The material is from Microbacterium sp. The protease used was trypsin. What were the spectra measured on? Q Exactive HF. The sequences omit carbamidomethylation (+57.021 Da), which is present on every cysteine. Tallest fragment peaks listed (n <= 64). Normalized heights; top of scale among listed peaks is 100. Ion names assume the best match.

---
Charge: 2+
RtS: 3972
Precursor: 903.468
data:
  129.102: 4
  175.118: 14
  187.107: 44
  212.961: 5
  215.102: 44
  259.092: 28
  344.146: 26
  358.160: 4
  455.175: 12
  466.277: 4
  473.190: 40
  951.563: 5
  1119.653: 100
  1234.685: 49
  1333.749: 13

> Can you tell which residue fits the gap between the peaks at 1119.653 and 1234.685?
Observed 115.032, residue mass 115.027, matched to aspartate (D).

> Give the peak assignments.
175.118 y1, 466.277 y3, 951.563 y8, 1119.653 y10, 1234.685 y11, 1333.749 y12, 215.102 b2, 344.146 b3, 473.190 b4, 455.175 b4-H2O, 187.107 a2, 259.092 int(EE), 358.160 int(VEE)

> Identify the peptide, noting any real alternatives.
DVEEVDPASTLALYKR (confident, 99%)

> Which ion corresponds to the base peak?
The ion observed at m/z 1119.653 is y10. It represents the last 10 residues (PASTLALYKR), charge 1+.

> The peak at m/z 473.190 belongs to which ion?
m/z 473.190 is labelled b4, which refers to the first 4 residues (DVEE), charge 1+.

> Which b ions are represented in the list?
b2, b3 and b4.

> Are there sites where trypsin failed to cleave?
Yes, 1: after K15.